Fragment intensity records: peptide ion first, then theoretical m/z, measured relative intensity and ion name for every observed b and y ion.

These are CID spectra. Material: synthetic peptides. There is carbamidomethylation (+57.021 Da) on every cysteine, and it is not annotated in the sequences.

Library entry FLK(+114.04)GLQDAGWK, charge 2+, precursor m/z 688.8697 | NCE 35
261.160 = 3 <b2>
333.192 = 3 <y2>
390.214 = 9 <y3>
458.748 = 3 <b7^2+>
461.251 = 21 <y4>
503.298 = 56 <b3>
522.777 = 1 <b9^2+>
558.793 = 100 <y9^2+>
560.319 = 4 <b4>
576.278 = 11 <y5>
615.817 = 13 <b10^2+>
673.403 = 11 <b5>
704.336 = 11 <y6>
801.462 = 6 <b6>
817.420 = 7 <y7>
874.442 = 82 <y8>
916.489 = 11 <b7>
987.526 = 6 <b8>
1044.547 = 3 <b9>
1116.580 = 14 <y9>
1229.664 = 2 <y10>
1230.627 = 7 <b10>

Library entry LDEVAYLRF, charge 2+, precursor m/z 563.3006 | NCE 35
166.086 = 3 <y1>
229.118 = 19 <b2>
322.187 = 25 <y2>
358.161 = 20 <b3>
384.724 = 8 <y6^2+>
435.271 = 29 <y3>
449.245 = 5 <y7^2+>
457.229 = 33 <b4>
480.761 = 92 <b8^2+>
506.759 = 4 <y8^2+>
528.266 = 39 <b5>
598.335 = 64 <y4>
669.372 = 100 <y5>
691.330 = 17 <b6>
768.440 = 27 <y6>
804.414 = 16 <b7>
897.483 = 24 <y7>
960.515 = 33 <b8>
1012.510 = 11 <y8>

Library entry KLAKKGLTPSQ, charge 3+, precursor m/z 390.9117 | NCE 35
147.076 = 20 <y1>
234.108 = 3 <y2>
285.210 = 1 <b5^2+>
313.223 = 5 <b3>
331.161 = 8 <y3>
370.263 = 29 <b7^2+>
420.787 = 19 <b8^2+>
432.209 = 3 <y4>
465.274 = 1 <y9^2+>
469.313 = 9 <b9^2+>
512.829 = 100 <b10^2+>
521.816 = 28 <y10^2+>

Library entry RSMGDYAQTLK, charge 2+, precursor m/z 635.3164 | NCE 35
244.140 = 3 <b2>
260.197 = 15 <y2>
355.650 = 1 <b6^2+>
361.245 = 24 <y3>
375.181 = 2 <b3>
391.169 = 15 <b7^2+>
432.202 = 6 <b4>
448.230 = 3 <y8^2+>
455.198 = 10 <b8^2+>
489.303 = 15 <y4>
505.722 = 23 <b9^2+>
513.750 = 6 <y9^2+>
547.229 = 100 <b5>
557.266 = 1 <y10^2+>
560.340 = 15 <y5>
562.264 = 12 <b10^2+>
710.293 = 22 <b6>
723.404 = 74 <y6>
781.330 = 34 <b7>
838.430 = 4 <y7>
895.452 = 2 <y8>
909.388 = 42 <b8>
1010.436 = 57 <b9>
1026.492 = 7 <y9>
1113.525 = 8 <y10>
1123.520 = 62 <b10>

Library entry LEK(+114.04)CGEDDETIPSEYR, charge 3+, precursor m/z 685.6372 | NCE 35
243.134 = 1 <b2>
326.158 = 16 <y5^2+>
338.182 = 4 <y2>
382.701 = 1 <y6^2+>
467.225 = 2 <y3>
485.272 = 4 <b3>
531.214 = 2 <b8^2+>
554.257 = 5 <y4>
595.735 = 6 <b9^2+>
645.302 = 1 <b4>
646.259 = 10 <b10^2+>
651.310 = 100 <y5>
702.801 = 24 <b11^2+>
764.394 = 6 <y6>
785.820 = 2 <y13^2+>
831.367 = 4 <b6>
859.365 = 2 <b14^2+>
865.441 = 5 <y7>
906.889 = 5 <y14^2+>
946.393 = 2 <b7>
1190.463 = 2 <b9>
1291.511 = 2 <b10>
1404.595 = 5 <b11>

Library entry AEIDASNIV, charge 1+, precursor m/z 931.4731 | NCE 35
500.235 = 2 <b5>
587.267 = 2 <b6>
701.310 = 14 <b7>
731.393 = 2 <y7>
814.394 = 100 <b8>

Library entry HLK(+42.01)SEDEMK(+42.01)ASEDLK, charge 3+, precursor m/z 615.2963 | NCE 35
260.197 = 5 <y2>
331.671 = 2 <y6^2+>
375.224 = 7 <y3>
416.724 = 5 <y7^2+>
421.256 = 3 <b3>
441.204 = 6 <b7^2+>
482.244 = 9 <y8^2+>
504.266 = 12 <y4>
506.724 = 12 <b8^2+>
508.288 = 1 <b4>
546.766 = 3 <y9^2+>
591.298 = 100 <y5>
604.279 = 6 <y10^2+>
627.295 = 23 <b10^2+>
637.330 = 4 <b5>
662.336 = 62 <y6>
670.811 = 10 <b11^2+>
712.316 = 3 <y12^2+>
735.332 = 4 <b12^2+>
752.357 = 4 <b6>
792.846 = 11 <b13^2+>
797.369 = 2 <y13^2+>
832.441 = 51 <y7>
849.388 = 43 <b14^2+>
881.400 = 18 <b7>
963.482 = 3 <y8>
1012.440 = 9 <b8>
1253.583 = 2 <b10>

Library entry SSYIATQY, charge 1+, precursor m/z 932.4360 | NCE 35
310.140 = 5 <y2>
338.135 = 6 <b3>
411.187 = 18 <y3>
451.219 = 12 <b4>
482.225 = 14 <y4>
522.256 = 36 <b5>
595.309 = 16 <y5>
623.304 = 45 <b6>
751.362 = 100 <b7>
758.372 = 12 <y6>

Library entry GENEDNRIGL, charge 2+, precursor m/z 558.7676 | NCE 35
187.071 = 7 <b2>
189.123 = 37 <y2>
301.114 = 5 <b3>
302.207 = 21 <y3>
408.714 = 3 <y7^2+>
430.157 = 16 <b4>
458.309 = 23 <y4>
464.710 = 27 <b8^2+>
465.736 = 88 <y8^2+>
493.220 = 43 <b9^2+>
530.257 = 3 <y9^2+>
545.184 = 11 <b5>
572.352 = 25 <y5>
659.227 = 5 <b6>
687.378 = 50 <y6>
815.328 = 41 <b7>
816.421 = 35 <y7>
928.412 = 100 <b8>
930.464 = 19 <y8>
985.433 = 8 <b9>

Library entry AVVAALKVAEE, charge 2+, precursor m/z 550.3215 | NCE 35
171.113 = 4 <b2>
270.181 = 9 <b3>
277.103 = 27 <y2>
341.218 = 8 <b4>
348.140 = 6 <y3>
412.255 = 21 <b5>
447.209 = 12 <y4>
465.269 = 22 <y9^2+>
476.795 = 31 <b10^2+>
514.803 = 2 <y10^2+>
525.340 = 28 <b6>
575.304 = 28 <y5>
653.434 = 12 <b7>
688.388 = 29 <y6>
752.503 = 13 <b8>
759.425 = 24 <y7>
823.540 = 100 <b9>
830.462 = 22 <y8>
929.530 = 17 <y9>
952.583 = 48 <b10>

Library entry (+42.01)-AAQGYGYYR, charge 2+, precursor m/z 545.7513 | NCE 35
175.119 = 8 <y1>
185.092 = 8 <b2>
313.151 = 15 <b3>
338.182 = 34 <y2>
361.169 = 3 <y5^2+>
370.172 = 38 <b4>
389.680 = 2 <y6^2+>
453.709 = 51 <y7^2+>
489.227 = 100 <y8^2+>
501.246 = 25 <y3>
533.235 = 45 <b5>
558.267 = 83 <y4>
590.257 = 22 <b6>
721.330 = 34 <y5>
753.320 = 30 <b7>
778.352 = 85 <y6>
906.410 = 7 <y7>
916.384 = 12 <b8>

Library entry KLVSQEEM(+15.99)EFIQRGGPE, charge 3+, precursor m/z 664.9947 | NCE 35
242.186 = 1 <b2>
245.113 = 18 <y2>
302.135 = 3 <y3>
322.162 = 2 <y6^2+>
341.255 = 5 <b3>
359.156 = 11 <y4>
378.704 = 5 <y7^2+>
428.287 = 1 <b4>
452.238 = 5 <y8^2+>
481.237 = 4 <b8^2+>
515.257 = 21 <y5>
516.759 = 4 <y9^2+>
545.758 = 13 <b9^2+>
556.345 = 4 <b5>
590.277 = 5 <y10^2+>
619.292 = 35 <b10^2+>
643.316 = 49 <y6>
654.798 = 2 <y11^2+>
675.834 = 17 <b11^2+>
685.388 = 3 <b6>
719.319 = 3 <y12^2+>
739.863 = 21 <b12^2+>
756.400 = 29 <y7>
783.349 = 2 <y13^2+>
814.430 = 4 <b7>
817.914 = 70 <b13^2+>
826.865 = 6 <y14^2+>
846.425 = 18 <b14^2+>
874.935 = 100 <b15^2+>
876.399 = 13 <y15^2+>
903.468 = 7 <y8>
923.462 = 9 <b16^2+>
932.941 = 6 <y16^2+>
961.466 = 2 <b8>
1032.511 = 3 <y9>
1090.509 = 6 <b9>
1237.577 = 5 <b10>
1350.661 = 2 <b11>

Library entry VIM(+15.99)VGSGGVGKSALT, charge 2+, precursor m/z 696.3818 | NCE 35
233.150 = 4 <y2>
360.195 = 6 <b3>
391.219 = 1 <y4>
459.264 = 3 <b4>
516.285 = 3 <b5>
519.314 = 3 <y5>
544.792 = 3 <b12^2+>
576.335 = 10 <y6>
580.311 = 31 <b13^2+>
590.306 = 7 <y13^2+>
603.317 = 3 <b6>
636.853 = 100 <b14^2+>
646.848 = 1 <y14^2+>
660.339 = 3 <b7>
675.404 = 2 <y7>
717.360 = 3 <b8>
732.425 = 3 <y8>
789.446 = 6 <y9>
816.428 = 11 <b9>
873.450 = 2 <b10>
876.479 = 5 <y10>
933.500 = 9 <y11>
1001.545 = 6 <b11>
1032.568 = 7 <y12>
1088.577 = 4 <b12>
1159.614 = 30 <b13>
1179.604 = 2 <y13>

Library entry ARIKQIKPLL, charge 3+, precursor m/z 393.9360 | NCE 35
132.102 = 10 <y1>
228.146 = 5 <b2>
235.166 = 5 <b4^2+>
245.186 = 2 <y2>
299.195 = 6 <b5^2+>
341.230 = 52 <b3>
342.239 = 39 <y3>
355.737 = 19 <b6^2+>
356.242 = 3 <y6^2+>
419.785 = 6 <b7^2+>
468.311 = 5 <b8^2+>
469.325 = 34 <b4>
470.334 = 16 <y4>
476.831 = 5 <y8^2+>
524.853 = 100 <b9^2+>
554.882 = 3 <y9^2+>
583.418 = 13 <y5>
597.383 = 2 <b5>
710.467 = 2 <b6>
711.476 = 2 <y6>